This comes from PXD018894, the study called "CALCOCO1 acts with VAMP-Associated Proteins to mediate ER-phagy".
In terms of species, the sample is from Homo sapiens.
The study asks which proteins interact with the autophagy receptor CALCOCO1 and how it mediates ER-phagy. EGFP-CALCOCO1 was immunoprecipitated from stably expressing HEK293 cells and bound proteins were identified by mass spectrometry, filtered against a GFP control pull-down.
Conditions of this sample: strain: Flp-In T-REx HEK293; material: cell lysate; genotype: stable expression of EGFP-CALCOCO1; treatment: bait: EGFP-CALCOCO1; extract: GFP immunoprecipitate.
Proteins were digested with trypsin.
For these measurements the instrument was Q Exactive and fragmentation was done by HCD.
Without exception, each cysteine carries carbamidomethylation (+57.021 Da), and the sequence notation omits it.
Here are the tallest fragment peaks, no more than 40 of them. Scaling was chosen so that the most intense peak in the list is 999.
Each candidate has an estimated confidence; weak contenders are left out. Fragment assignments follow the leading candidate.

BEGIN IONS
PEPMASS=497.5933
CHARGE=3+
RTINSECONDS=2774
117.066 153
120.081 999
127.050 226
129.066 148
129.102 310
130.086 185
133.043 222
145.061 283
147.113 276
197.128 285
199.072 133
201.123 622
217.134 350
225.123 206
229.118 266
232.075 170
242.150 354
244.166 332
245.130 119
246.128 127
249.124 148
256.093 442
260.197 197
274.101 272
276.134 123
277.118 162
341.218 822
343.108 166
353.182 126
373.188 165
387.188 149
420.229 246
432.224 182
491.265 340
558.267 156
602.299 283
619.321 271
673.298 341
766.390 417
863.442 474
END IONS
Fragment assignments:
y1 +K	147.113
y2 +L	260.197
y3 +C	420.229
y4 +A	491.265
y5 +Q	619.321
y6 +F	766.390
y7 +P	863.442
y7 2+	432.224
b2 +GS	145.061
b3 +E	274.101
b4 +L	387.188
y1-H2O	129.102
y1-NH3	130.086
y5-NH3	602.299
b2-H2O	127.050
b3-H2O	256.093
a2	117.066
int(PF-CO)	217.134
int(AC)	232.075
int(LQ)	242.150
int(PF)	245.130
int(FQ)	276.134
int(PFQ)	373.188
imm F	120.081
imm C(cam)	133.043
Rank 1: GSELQLPFQACLK
Conf.: 99%
Formula: C66H107N17O20S | Calculated mass: 1489.7599 Da | Intensity explained: 64% | Backbone bonds with an ion: 10 of 12 | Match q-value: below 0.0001 | Source protein: Pre-mRNA-processing-splicing factor 8 (PRPF8, Q6P2Q9) | Species: Homo sapiens | Precursor neutral mass: 1489.758 Da | Order taken from the database: G1-S2, Q5-L6